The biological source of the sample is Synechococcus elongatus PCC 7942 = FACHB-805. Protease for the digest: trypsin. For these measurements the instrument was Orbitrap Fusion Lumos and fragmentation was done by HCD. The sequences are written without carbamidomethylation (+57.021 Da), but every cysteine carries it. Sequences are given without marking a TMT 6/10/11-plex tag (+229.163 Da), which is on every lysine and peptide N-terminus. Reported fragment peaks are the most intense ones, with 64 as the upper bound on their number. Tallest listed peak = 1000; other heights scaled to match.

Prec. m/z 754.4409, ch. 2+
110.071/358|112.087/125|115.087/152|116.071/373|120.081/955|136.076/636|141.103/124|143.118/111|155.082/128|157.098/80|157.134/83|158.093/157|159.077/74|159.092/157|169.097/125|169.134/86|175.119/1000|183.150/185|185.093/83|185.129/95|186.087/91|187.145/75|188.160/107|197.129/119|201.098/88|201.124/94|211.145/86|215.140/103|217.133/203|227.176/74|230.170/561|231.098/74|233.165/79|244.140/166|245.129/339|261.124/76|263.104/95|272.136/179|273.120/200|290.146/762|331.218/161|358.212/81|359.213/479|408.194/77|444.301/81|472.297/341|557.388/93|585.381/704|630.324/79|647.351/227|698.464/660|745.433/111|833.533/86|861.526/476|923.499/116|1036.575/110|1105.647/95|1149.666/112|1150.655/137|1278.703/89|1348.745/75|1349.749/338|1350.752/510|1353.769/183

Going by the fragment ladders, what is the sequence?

For the precursor at m/z 754.4409 in charge state 2+, the neutral mass is 1506.867 Da.

We read the y series from the C-terminus, starting from water plus a proton (19.018):
y1 175.119: +156.101 = R
y2 290.146: +115.027 = D
y ion 647.351: +357.205 = a gap, not read here
y ion 923.499: +276.148 = a gap that fits L/I + Y (order open)
y ion 1036.575: +113.076 = L/I
y ion 1149.666: +113.091 = L/I
The last y ion falls 358.21 short of MH+, which corresponds to E with the terminal +229.16

b ions: N-terminus first, starting mass one proton (1.007):
b1 359.213: +358.206 = E with the terminal +229.16
b2 472.297: +113.084 = L/I
b3 585.381: +113.084 = L/I
b4 698.464: +113.083 = L/I
b5 861.526: +163.062 = Y
b7 1105.647: +244.121 = a gap that fits F + P, or L/I + M (order open)
Gap from the last b ion to MH+ - H2O: 384.22 = a gap, not read here

From b 1105.647, y 290.146 and the neutral mass: 113.09 = L/I

Sequence with mass gaps: ELLLY[244.121]LDR. Leu and Ile weigh the same, so both are written L.

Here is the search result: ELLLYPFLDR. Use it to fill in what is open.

The gap of 244.121 is PF, calculated 244.121.
Total: 1506.865 Da calculated, 1506.867 Da from the precursor.

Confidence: 0.99
Explained peaks:
mz,ion
112.087,immonium R-NH3
120.081,immonium F
136.076,immonium Y
158.093,y1-NH3
175.119,y1
217.133,PF-CO internal
227.176,LL internal
230.170,whole tag
245.129,PF internal
261.124,YP internal
272.136,y2-H2O
273.120,y2-NH3
290.146,y2
331.218,a1
358.212,PFL internal
359.213,b1
408.194,YPF internal
444.301,a2
472.297,b2
557.388,a3
585.381,b3
630.324,y5-NH3
647.351,y5
698.464,b4
745.433,precursor-H2O++
833.533,a5
861.526,b5
923.499,y7
1036.575,y8
1105.647,b7
1149.666,y9
1150.655,y9 isotope